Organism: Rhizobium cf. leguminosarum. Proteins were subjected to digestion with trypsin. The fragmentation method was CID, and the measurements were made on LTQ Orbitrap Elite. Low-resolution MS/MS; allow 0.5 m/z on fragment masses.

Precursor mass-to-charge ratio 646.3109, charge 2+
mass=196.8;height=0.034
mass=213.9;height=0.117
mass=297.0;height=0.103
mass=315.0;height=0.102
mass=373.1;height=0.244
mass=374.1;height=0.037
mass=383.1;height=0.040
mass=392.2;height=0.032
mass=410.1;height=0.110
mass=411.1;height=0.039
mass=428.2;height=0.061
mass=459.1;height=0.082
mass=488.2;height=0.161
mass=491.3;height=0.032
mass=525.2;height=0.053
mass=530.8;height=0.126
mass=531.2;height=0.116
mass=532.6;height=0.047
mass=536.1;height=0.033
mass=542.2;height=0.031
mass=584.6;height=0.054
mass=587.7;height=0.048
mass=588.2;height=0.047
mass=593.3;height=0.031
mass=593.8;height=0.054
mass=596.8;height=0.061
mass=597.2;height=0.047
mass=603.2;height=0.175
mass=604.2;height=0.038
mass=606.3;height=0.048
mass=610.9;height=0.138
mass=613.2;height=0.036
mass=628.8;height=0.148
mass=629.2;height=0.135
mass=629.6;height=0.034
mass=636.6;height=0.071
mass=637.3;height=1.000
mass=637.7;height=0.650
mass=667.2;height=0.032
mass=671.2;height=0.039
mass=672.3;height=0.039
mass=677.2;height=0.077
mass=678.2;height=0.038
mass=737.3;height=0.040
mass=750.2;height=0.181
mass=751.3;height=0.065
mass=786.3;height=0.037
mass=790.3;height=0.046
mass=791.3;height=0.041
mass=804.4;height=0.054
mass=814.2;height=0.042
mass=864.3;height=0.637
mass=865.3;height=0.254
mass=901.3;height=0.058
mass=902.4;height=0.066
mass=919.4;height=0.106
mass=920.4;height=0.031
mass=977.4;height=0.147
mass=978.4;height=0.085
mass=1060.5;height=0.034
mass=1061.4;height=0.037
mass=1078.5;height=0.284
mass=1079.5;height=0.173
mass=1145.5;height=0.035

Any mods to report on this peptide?
None to report.

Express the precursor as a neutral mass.
1290.607 Da. Working: subtract the proton mass 1.00728 from the m/z, then multiply by 2.

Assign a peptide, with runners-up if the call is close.
VNTINFDDPEK (confidence 0.99)

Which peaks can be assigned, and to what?
373.1	y3
488.2	y4
603.2	y5
750.2	y6
864.3	y7
977.4	y8
1078.5	y9
596.8	y10++
213.9	b2
315.0	b3
428.2	b4
542.2	b5
804.4	b7
919.4	b8
1145.5	b10
1060.5	y9-H2O
1061.4	y9-NH3
530.8	y9-H2O++
297.0	b3-H2O
410.1	b4-H2O
525.2	b5-NH3
671.2	b6-H2O
672.3	b6-NH3
786.3	b7-H2O
901.3	b8-H2O
902.4	b8-NH3
637.3	precursor-H2O++
374.1	y3 13C
604.2	y5 13C
751.3	y6 13C
865.3	y7 13C
920.4	b8 13C
978.4	y8 13C
1079.5	y9 13C

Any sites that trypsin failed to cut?
No, none.